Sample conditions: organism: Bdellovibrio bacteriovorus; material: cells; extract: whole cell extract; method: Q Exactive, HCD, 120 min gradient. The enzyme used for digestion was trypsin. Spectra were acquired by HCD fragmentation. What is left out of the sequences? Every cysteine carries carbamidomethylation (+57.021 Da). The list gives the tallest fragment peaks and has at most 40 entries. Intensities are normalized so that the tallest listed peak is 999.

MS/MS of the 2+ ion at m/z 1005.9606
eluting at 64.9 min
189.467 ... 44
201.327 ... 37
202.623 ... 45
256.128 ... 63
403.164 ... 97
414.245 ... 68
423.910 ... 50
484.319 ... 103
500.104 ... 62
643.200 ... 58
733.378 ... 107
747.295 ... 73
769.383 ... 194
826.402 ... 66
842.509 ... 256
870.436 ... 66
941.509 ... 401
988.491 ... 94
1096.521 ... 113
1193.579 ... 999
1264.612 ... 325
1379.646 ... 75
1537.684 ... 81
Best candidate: APSAM[+15.9949]SADAPPETPEEAAPR
Match probability: 0.90
Modifications: oxidation on M5
Chemical formula: C83H131N23O33S
Calculated monoisotopic mass: 2009.9000 Da
Error: +3.3 ppm
Protein match: Uncharacterized protein (B9G79_10965, A0A1Z3N9B5)
Neutral mass: 2009.907 Da
Residues whose order the peaks leave open: A1-S3, A4-A7, P11-E12, P14-E16, A17-R20
Annotation:
256.128 b3
403.164 internal PSAM[+15.9949]
414.245 y4
747.295 b8
769.383 y7
870.436 y8
1096.521 y10
1193.579 y11
1264.612 y12
1379.646 y13